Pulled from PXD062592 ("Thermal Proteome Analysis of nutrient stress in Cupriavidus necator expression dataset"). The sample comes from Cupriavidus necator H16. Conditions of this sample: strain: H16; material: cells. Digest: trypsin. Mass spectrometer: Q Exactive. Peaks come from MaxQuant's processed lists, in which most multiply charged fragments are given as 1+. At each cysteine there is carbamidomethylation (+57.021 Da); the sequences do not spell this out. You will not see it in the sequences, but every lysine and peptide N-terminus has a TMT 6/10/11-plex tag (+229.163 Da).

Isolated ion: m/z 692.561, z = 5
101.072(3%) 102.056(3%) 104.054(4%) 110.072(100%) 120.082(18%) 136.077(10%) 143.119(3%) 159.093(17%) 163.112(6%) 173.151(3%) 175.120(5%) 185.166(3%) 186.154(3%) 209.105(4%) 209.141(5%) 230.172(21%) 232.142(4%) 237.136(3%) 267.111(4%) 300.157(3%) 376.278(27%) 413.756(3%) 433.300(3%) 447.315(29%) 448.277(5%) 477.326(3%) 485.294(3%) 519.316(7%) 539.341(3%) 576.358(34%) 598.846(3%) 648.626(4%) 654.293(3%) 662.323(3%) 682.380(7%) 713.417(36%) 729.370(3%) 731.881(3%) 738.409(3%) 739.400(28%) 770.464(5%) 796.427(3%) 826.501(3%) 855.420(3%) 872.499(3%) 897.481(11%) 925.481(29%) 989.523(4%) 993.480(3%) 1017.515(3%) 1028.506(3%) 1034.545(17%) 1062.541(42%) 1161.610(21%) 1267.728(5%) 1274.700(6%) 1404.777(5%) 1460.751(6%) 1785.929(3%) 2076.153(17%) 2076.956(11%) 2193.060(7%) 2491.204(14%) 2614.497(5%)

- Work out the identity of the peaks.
  y1 +K: 376.28
y2 +A: 447.32
y3 +E: 576.36
y4 +H: 713.42
y5 +L: 826.50
y5++: 413.76
y9++: 598.85
y10 +A: 1267.73
y11 +H: 1404.78
y12++ +A: 738.41
b2 +FA: 448.28
b3 +A: 519.32
b4 +Y: 682.38
b5 +G: 739.40
b6 +W: 925.48
b7 +H: 1062.54
b8 +V: 1161.61
b9 +I: 1274.70
b11 +AD: 1460.75
b21: 2491.20
b27+++: 1028.51
a6: 897.48
a7: 1034.55
AH internal: 209.11
HV-CO internal: 209.14
HV internal: 237.14
HE internal: 267.11
IAD internal: 300.16
imm E: 102.06
imm H: 110.07
imm F: 120.08
imm Y: 136.08
imm W: 159.09
cleaved tag: 230.17

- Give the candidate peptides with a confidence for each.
  FAAYGWHVIADVDGHDAHALDAALHEAK
Conf.: 0.99